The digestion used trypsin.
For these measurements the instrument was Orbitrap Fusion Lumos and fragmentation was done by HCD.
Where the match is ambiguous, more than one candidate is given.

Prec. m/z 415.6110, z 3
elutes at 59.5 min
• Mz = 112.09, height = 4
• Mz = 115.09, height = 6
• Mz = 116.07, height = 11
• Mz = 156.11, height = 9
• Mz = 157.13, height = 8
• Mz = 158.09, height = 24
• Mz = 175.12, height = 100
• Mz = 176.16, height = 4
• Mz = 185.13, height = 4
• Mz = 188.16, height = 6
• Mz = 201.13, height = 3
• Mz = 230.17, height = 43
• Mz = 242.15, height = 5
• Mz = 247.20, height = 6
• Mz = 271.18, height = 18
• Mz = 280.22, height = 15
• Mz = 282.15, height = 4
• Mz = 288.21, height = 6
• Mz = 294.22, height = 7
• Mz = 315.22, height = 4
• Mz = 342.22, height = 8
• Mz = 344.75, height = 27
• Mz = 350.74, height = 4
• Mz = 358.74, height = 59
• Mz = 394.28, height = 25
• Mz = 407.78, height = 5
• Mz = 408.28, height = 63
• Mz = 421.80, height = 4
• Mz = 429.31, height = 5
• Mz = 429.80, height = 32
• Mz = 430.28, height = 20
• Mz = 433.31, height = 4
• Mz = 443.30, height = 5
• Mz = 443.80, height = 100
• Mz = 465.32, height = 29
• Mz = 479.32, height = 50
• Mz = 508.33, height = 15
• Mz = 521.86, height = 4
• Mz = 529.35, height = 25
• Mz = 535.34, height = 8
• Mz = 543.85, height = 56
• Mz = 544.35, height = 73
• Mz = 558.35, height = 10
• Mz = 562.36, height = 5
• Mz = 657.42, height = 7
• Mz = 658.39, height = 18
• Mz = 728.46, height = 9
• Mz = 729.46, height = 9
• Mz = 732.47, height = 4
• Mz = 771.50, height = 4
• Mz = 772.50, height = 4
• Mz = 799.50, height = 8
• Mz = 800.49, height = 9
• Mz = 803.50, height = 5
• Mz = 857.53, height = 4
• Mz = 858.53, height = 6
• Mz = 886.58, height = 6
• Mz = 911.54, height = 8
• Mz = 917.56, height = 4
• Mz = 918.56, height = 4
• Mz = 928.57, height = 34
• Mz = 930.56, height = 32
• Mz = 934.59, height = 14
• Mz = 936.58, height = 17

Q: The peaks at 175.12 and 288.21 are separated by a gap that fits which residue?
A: Delta = 113.09; match: leucine or isoleucine (L/I) (residue mass 113.08).

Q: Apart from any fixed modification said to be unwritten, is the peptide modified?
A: Yes, it bears a TMT 6/10/11-plex tag on the N-terminus and a TMT 6/10/11-plex tag on K1.

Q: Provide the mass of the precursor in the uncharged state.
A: That works out to 1243.811 Da: (m/z − 1.00728) × 3.

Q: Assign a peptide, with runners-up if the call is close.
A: [+229.1629]-K[+229.1629]EVAALR
Assignment confidence: 99%
Other contenders: nothing close

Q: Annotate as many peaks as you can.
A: 112.09 R-NH3 immonium; 157.13 int AL-CO; 158.09 y1-NH3; 175.12 y1; 185.13 int AL; 230.17 tag ion; 242.15 int VAA; 271.18 y2-NH3; 288.21 y2; 294.22 b1++; 342.22 y3-NH3; 358.74 b2++; 408.28 b3++; 430.28 y4; 443.80 b4++; 479.32 b5++; 529.35 y5; 658.39 y6; 886.58 b4

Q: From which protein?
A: Small ribosomal subunit protein uS2 (rpsB, B8FRG5), residues 132 to 138.

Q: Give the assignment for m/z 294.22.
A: Peak m/z 294.22 -> b1++: the first residue (K), charge 2+.

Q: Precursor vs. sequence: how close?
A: Error in ppm: +7.5 (calculated m/z 415.6079).

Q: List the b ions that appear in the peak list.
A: b1, b2, b3, b4 and b5.